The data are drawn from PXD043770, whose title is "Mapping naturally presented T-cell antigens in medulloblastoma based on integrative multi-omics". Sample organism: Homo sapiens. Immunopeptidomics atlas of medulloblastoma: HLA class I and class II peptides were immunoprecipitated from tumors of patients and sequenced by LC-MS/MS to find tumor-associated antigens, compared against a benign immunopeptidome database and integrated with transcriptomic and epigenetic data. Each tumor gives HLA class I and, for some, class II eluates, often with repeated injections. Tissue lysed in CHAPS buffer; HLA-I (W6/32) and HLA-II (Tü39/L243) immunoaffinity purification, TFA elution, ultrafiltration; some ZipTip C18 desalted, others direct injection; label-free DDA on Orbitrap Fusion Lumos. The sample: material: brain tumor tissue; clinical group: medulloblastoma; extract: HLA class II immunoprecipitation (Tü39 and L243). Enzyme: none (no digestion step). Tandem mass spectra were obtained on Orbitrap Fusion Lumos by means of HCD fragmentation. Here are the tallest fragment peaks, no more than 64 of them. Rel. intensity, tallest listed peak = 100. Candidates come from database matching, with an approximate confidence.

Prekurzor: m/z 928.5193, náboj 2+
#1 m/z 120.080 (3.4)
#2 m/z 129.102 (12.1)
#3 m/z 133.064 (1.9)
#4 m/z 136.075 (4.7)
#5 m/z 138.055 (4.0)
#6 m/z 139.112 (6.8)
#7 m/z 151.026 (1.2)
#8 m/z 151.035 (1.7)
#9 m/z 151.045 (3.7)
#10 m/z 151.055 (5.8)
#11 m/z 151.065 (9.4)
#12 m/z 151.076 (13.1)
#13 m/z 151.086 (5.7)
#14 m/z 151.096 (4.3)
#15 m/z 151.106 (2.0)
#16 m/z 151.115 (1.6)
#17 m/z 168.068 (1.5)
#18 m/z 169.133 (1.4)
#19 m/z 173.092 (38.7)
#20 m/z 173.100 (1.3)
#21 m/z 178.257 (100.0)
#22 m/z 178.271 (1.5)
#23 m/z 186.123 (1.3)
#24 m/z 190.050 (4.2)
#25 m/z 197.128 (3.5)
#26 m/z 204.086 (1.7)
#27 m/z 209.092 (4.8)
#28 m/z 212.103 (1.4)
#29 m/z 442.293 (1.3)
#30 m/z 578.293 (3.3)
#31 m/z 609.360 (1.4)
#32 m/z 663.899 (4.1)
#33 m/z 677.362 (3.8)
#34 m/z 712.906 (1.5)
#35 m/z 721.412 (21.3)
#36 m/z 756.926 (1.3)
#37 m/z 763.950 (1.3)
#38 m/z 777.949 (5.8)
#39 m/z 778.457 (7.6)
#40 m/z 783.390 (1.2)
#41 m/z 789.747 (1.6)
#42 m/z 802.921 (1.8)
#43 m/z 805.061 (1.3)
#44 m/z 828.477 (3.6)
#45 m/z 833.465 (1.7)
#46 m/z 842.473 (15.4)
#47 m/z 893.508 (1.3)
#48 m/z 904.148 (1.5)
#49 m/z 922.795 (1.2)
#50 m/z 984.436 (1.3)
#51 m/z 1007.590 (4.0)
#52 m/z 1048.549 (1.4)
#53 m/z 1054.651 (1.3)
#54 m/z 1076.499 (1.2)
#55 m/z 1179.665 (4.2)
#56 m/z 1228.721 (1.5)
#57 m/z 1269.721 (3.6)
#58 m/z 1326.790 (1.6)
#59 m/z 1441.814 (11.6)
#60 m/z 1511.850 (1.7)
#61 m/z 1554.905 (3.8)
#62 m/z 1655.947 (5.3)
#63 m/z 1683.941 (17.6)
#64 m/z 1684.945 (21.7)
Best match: ATGGKYVPRAILVDLEPG
Chance of being right: 85%
Formula: C84H138N22O25
Precursor error: +2.0 ppm
Explained intensity: 43%
Protein: Tubulin beta chain (TUBB, P07437)
Residues: 54-71
Protein's organism: Homo sapiens
Measured neutral mass: 1855.024 Da
Order not fixed by the main ion series: A1-T2, G3-Y6, P8-V13, P17-G18
Ions assigned: Imm-Y at 136.075; b2 at 173.092; b3-H2O at 212.103; b6 at 578.293; b13^2+ at 663.899; b7 at 677.362; b14^2+ at 721.412; b15^2+ at 777.949; b15^2+ isotope at 778.457; b16-H2O^2+ at 833.465; b16^2+ at 842.473; y11 at 1179.665; b13 at 1326.790; b14 at 1441.814; b15 at 1554.905; a16 at 1655.947; b16 at 1683.941; b16 isotope at 1684.945